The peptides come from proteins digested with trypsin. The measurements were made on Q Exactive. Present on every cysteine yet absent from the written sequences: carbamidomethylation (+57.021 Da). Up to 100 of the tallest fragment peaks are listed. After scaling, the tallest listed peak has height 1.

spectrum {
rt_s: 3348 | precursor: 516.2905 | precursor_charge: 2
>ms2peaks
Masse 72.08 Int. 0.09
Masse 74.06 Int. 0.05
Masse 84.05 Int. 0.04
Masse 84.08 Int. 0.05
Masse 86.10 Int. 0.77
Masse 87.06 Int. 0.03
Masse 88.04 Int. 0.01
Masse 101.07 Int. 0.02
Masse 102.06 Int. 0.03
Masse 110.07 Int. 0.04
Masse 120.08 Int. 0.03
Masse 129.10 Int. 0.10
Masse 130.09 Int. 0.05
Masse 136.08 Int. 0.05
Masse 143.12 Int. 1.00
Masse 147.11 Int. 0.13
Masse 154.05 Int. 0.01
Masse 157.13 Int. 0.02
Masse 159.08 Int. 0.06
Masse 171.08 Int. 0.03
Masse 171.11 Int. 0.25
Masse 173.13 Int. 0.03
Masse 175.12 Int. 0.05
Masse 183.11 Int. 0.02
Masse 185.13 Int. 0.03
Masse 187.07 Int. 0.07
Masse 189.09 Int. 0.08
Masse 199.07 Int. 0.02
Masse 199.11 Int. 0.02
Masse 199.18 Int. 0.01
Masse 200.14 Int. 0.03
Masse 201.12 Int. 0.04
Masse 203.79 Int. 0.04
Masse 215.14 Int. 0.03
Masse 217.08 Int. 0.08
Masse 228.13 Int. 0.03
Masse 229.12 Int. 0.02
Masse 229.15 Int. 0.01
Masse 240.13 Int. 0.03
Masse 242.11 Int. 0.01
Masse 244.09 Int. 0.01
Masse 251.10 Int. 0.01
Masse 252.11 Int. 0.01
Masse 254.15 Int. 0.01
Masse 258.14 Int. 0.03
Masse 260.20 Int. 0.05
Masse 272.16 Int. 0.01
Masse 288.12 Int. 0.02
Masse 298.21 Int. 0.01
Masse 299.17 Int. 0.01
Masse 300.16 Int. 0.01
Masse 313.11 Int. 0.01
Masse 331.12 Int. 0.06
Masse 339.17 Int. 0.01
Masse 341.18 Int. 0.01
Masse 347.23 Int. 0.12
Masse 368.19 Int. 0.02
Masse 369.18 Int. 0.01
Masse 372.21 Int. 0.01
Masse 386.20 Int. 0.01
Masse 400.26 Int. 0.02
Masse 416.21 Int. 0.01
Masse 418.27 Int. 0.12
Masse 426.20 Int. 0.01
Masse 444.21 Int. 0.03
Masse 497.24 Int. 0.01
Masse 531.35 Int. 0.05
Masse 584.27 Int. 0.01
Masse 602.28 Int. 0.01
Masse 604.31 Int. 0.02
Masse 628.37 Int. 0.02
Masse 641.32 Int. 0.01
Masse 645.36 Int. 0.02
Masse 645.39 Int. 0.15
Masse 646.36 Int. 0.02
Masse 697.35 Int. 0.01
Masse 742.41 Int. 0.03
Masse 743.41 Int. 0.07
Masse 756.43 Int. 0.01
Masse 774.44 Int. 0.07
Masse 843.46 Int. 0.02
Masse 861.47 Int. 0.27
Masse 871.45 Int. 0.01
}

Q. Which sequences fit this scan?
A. GLSENIASLK - confident, 99%

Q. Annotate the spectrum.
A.
y1 +K: 147.11
y2 +L: 260.20
y3 +S: 347.23
y4 +A: 418.27
y5 +I: 531.35
y6 +N: 645.39
y7 +E: 774.44
y8 +S: 861.47
b2 +GL: 171.11
b3 +S: 258.14
y1-H2O: 129.10
y1-NH3: 130.09
y4-H2O: 400.26
y6-NH3: 628.37
y7-H2O: 756.43
y8-H2O: 843.46
b3-H2O: 240.13
b4-H2O: 369.18
a2: 143.12
internal IA-CO: 157.13
internal AS: 159.08
internal LS-CO: 173.13
internal LS-H2O: 183.11
internal IA: 185.13
internal SE-CO: 189.09
internal SE-H2O: 199.07
internal NI-CO: 200.14
internal LS: 201.12
internal SE: 217.08
internal NI: 228.13
internal EN: 244.09
internal IAS-H2O: 254.15
internal IAS: 272.16
internal NIA: 299.17
internal SEN-H2O: 313.11
internal SEN: 331.12
internal NIAS: 386.20
internal LSEN: 444.21
imm E-H2O: 84.05
imm K-NH3: 84.08
imm L/I: 86.10
imm N: 87.06
imm E: 102.06

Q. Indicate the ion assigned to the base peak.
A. The signal at m/z 143.12 corresponds to a2, namely the first 2 residues (GL), charge 1+, minus CO.